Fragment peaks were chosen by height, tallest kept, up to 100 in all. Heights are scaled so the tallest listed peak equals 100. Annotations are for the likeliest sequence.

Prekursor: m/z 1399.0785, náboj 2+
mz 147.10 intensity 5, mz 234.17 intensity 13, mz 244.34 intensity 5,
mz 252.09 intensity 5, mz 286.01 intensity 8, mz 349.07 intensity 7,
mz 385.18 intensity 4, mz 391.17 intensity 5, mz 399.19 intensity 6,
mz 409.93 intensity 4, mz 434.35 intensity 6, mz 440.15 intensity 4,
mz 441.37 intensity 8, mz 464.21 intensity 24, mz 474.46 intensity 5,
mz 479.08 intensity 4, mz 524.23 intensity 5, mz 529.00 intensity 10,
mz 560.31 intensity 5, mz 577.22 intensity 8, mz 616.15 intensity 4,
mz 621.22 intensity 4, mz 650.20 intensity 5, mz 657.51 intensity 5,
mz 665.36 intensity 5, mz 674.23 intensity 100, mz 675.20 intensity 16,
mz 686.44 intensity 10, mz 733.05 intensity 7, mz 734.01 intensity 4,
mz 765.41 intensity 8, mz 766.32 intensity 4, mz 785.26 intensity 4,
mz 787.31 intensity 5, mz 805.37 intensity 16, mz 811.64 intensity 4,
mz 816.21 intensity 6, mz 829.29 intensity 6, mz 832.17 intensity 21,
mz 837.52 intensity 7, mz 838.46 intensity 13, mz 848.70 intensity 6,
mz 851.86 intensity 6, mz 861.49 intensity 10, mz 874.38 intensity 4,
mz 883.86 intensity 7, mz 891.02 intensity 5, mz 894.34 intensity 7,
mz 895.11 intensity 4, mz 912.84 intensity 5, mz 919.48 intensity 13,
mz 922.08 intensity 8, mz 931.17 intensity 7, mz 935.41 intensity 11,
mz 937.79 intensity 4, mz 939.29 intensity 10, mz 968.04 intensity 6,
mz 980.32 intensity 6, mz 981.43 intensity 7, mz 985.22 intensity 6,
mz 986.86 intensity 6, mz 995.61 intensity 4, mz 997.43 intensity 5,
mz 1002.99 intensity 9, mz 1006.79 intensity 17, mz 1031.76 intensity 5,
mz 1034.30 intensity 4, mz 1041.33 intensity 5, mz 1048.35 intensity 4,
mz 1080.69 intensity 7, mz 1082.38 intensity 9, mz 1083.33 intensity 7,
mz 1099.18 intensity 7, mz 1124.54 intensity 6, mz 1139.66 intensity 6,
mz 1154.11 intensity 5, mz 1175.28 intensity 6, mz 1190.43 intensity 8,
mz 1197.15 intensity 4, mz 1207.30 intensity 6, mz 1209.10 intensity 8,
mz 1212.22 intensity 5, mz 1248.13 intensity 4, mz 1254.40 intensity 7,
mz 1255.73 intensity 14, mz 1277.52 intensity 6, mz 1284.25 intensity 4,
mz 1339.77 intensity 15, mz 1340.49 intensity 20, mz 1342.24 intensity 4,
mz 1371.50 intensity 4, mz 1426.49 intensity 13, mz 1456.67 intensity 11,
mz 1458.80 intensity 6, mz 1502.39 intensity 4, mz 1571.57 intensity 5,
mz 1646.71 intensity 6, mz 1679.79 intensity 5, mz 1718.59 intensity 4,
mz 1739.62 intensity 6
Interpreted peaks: y(6) at 674.23, y(4) at 464.21, y(7) at 805.37, y(6)+i at 675.20, y(2) at 234.17, y(13) at 1426.49, y(8) at 919.48, a(10) at 939.29, y(9) at 1082.38, y(5) at 577.22, y(11) at 1254.40, y(3) at 349.07, y(9)+i at 1083.33, y(23)(2+) at 1277.52, y(5)-17 at 560.31, b(7) at 650.20, y(7)-18 at 787.31, b(4) at 391.17, y(1) at 147.10, b(13) at 1371.50
Candidate: GVSM(+15.99)SDGTTDFQETAGDYNMPIDDSK, 0.99
Mods: oxidation on M4 | Calculated mass: 2796.1378 Da | Bonds covered: 14 of 25 | Protein match: ABC transporter, substrate-binding protein, family 5 (HMPREF0389_00804, D6GQ29) | Residues: 343-368 | Species: Filifactor alocis | Neutral mass: 2796.142 Da

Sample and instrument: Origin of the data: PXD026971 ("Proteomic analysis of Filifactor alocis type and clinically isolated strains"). Sampled organism(s): Filifactor alocis. Sample details: material: cells; medium: fastidious anaerobe agar; time: 3 days; extract: tryptic digest (PreOmics iST). Peptides were generated by digestion with trypsin. Mass spectrometer Orbitrap Fusion, fragmentation HCD. Expect fragment mass errors of up to 0.5 m/z.